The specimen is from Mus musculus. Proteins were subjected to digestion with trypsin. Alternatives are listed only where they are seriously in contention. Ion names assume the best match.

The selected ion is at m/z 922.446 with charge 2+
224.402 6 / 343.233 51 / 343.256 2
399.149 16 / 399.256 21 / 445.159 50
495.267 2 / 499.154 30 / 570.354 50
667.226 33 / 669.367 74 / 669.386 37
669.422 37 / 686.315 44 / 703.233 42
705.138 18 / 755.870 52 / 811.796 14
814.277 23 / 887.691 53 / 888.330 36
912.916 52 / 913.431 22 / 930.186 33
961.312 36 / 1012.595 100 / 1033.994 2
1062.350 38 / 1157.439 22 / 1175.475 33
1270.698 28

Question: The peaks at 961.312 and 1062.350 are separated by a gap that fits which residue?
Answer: The difference is 101.038, which corresponds to threonine (T), residue mass 101.048.

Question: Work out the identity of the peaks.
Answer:
343.23 → y3
570.35 → y5
669.42 → y6
1012.60 → y9
1270.70 → y11
445.16 → b4
703.23 → b6
961.31 → b8
1062.35 → b9
1175.48 → b10
755.87 → y13-18^2
814.28 → b7-18
1157.44 → b10-18
913.43 → p-18^2

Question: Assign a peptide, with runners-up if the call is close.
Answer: GEEEEEEETLVNIVPK
Confidence in the match: 0.99
Could also be: none close